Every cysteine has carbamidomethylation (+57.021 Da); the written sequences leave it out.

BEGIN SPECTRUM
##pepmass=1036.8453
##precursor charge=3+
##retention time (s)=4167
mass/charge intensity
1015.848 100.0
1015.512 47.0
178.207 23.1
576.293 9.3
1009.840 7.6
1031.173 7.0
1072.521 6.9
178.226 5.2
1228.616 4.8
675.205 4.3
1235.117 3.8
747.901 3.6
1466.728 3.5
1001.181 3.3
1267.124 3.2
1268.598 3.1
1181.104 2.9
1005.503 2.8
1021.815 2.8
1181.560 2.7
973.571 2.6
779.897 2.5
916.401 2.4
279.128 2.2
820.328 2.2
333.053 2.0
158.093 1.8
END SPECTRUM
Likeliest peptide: TSAGM[Oxidation]RQPQLISRDWHGVPGQVDAAMAGR
Match probability: 60%
Lower-ranked matches: another sequence or form (confidence 40%)
Ions assigned: p-CH4SO^3 13C at 1015.848; p-CH4SO^3 at 1015.512; y6 at 576.293; p-NH3^3 at 1031.173; y11 at 1072.521; y13 at 1228.616; b23^2 at 1267.124; y22^2 at 1181.104; y1-NH3 at 158.093

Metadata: Sample species: Macaca mulatta. Digestion protease: trypsin. The instrument was Orbitrap Fusion Lumos, and the fragmentation method was HCD.